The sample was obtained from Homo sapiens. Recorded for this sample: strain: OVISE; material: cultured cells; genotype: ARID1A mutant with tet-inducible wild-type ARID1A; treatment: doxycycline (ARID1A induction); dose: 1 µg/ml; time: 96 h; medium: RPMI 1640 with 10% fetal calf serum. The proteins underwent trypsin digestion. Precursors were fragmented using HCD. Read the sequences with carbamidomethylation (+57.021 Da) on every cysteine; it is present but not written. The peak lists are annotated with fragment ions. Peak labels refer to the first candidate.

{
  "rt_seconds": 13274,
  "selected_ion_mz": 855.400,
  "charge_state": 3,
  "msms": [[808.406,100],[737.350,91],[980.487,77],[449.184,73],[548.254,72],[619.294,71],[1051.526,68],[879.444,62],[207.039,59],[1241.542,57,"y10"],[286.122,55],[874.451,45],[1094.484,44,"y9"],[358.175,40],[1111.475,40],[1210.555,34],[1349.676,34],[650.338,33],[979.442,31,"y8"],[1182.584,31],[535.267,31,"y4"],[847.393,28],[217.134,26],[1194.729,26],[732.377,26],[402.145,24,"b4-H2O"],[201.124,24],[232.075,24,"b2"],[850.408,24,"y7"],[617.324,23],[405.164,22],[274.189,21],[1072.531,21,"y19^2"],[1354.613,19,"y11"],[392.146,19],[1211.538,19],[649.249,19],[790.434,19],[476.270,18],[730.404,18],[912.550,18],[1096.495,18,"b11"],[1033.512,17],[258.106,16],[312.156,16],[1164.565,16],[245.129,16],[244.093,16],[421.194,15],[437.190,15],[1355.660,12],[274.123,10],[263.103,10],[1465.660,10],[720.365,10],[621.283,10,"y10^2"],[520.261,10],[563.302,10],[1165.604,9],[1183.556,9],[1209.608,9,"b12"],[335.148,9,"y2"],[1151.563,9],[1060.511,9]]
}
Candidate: ACSTPPGPQTVLIFDELSDSLCR via the M+1 peak
Assignment confidence: more likely than not
Could also be: ACSTPPGPQ[Deamidated]TVLIFDELSDSLCR [less likely]
The 1 Da shift has two readings: isotope or deamidation.
Protein match: Mitochondrial intermediate peptidase (MIPEP, Q99797)
Location: 95-117
Species: Homo sapiens
Observed mass: 2563.178 Da (M+1 peak)